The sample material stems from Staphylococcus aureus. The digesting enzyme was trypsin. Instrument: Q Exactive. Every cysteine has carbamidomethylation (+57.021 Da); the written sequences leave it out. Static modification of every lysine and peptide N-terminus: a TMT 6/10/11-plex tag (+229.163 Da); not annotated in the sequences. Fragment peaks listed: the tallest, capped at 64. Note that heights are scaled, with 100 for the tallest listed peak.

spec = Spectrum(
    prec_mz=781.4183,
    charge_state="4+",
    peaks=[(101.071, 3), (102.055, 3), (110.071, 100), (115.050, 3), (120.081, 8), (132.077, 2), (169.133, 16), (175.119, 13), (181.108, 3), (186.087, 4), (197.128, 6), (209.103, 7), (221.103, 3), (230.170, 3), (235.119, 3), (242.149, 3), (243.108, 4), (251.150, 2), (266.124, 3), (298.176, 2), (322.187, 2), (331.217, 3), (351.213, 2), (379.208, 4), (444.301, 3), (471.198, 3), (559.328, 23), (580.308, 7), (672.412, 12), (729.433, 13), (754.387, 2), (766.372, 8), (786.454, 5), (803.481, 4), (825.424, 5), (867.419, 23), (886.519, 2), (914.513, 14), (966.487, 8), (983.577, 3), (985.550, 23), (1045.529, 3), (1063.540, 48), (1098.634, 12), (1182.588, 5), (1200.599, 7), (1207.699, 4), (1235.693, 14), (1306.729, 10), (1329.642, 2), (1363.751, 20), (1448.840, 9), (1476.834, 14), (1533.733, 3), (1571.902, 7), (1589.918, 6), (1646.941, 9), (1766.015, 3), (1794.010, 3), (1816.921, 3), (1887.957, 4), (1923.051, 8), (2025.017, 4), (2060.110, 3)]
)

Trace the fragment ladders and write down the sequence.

The precursor sits at m/z 781.4183 with charge 4+, so the neutral mass is 3121.644 Da.

y fragments, read from the C-terminus, starting with one water and one proton (19.018):
y1 175.119: +156.101 = R
y(n) 580.308: +405.189 = a stretch that the mass alone does not identify
y(n) 766.372: +186.064 = tentatively W, or A + D, or E + G, order unknown
y(n) 867.419: +101.047 = T
y(n) 966.487: +99.068 = V
y(n) 1063.540: +97.053 = P
y(n) 1200.599: +137.059 = H
y(n) 1329.642: +129.043 = E
y(n) 1533.733: +204.091 = tentatively F + G, order unknown
y(n) 1816.921: +283.188 = a stretch that the mass alone does not identify
y(n) 1887.957: +71.036 = A
y(n) 2025.017: +137.060 = H
From the last y ion up to MH+: 1097.63 = a stretch that the mass alone does not identify

b-ion ladder, read starting at the N-terminus, from a single proton (1.007):
b1 331.217: +330.210 = T with the terminal +229.16
b2 444.301: +113.084 = L/I
b3 559.328: +115.027 = D
b4 672.412: +113.084 = L/I
b5 729.433: +57.021 = G
b6 786.454: +57.021 = G
b7 914.513: +128.059 = Q
b8 985.550: +71.037 = A
b9 1098.634: +113.084 = L/I
b10 1235.693: +137.059 = H
b11 1306.729: +71.036 = A
b12 1363.751: +57.022 = G
b13 1476.834: +113.083 = L/I
b14 1589.918: +113.084 = L/I
b15 1646.941: +57.023 = G
b16 1794.010: +147.069 = F
b17 1923.051: +129.041 = E
b18 2060.110: +137.059 = H

Combined: TLDLGGQALHAGLLGFEHPVT[gap 186.064][gap 405.189]R. These steps give only the mass of each gap. I and L are not distinguished.

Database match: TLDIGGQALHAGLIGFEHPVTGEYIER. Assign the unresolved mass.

The gap of 186.064 is GE, calculated 186.064.
The gap of 405.189 is YIE, calculated 405.190.
The whole peptide comes to 3121.640 Da, against 3121.644 measured.

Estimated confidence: 99%
Peak annotations:
101.071 immonium Q
102.055 immonium E
110.071 immonium H
115.050 int. GG
120.081 immonium F
169.133 int. PV-CO
175.119 y1
181.108 int. HA-CO
186.087 int. GQ
197.128 int. PV
209.103 int. HA
230.170 intact tag
235.119 int. HP
242.149 int. AGL
243.108 int. GGQ
251.150 int. LH
266.124 int. HAG
298.176 int. PVT
322.187 int. ALH
331.217 b1
379.208 int. LHAG
444.301 b2
471.198 int. GFEH
559.328 b3
580.308 y4
672.412 b4
729.433 b5
766.372 y6
786.454 b6
867.419 y7
886.519 a7
914.513 b7
966.487 y8
985.550 b8
1045.529 y9-H2O
1063.540 y9
1098.634 b9
1182.588 y10-H2O
1200.599 y10
1207.699 a10
1235.693 b10
1306.729 b11
1329.642 y11
1363.751 b12
1448.840 a13
1476.834 b13
1533.733 y13
1571.902 b14-H2O
1589.918 b14
1646.941 b15
1766.015 a16
1794.010 b16
1816.921 y16
1887.957 y17
1923.051 b17
2025.017 y18
2060.110 b18